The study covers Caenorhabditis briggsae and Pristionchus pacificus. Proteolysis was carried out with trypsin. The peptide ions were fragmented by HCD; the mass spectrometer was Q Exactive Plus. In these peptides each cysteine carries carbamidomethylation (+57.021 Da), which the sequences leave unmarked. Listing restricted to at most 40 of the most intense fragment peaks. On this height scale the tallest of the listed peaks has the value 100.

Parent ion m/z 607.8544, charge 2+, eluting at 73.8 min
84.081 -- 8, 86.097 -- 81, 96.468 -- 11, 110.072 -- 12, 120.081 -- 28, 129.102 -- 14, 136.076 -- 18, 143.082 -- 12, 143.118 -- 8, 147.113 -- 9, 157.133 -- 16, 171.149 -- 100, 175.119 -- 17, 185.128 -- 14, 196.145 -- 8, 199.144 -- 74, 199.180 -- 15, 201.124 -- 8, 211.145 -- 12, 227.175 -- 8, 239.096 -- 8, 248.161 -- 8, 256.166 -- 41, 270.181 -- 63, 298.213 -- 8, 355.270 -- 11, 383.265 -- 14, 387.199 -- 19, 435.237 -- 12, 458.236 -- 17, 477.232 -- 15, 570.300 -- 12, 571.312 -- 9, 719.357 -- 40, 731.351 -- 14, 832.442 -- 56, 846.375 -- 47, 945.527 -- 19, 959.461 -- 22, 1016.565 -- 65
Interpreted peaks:
mz,ion
147.113,y1
248.161,y2
477.232,y4
719.357,y6
832.442,y7
945.527,y8
1016.565,y9
199.144,b2
270.181,b3
383.265,b4
129.102,y1-H2O
171.149,a2
355.270,a4
157.133,AI-CO internal
185.128,AI internal
199.180,IL-CO internal
227.175,IL internal
298.213,AIL internal
84.081,immonium K-NH3
86.097,immonium L/I
Sequences that fit:
1) VVAILLENDTK (99%)
Modified residues: none; Elemental formula: C54H95N13O18; Theoretical neutral mass: 1213.6918 Da; Precursor mass error: +2.0 ppm; Share of listed intensity explained: 66%; Neutral mass: 1213.694 Da; Order not fixed by the main ion series: L6-E7, N8-D9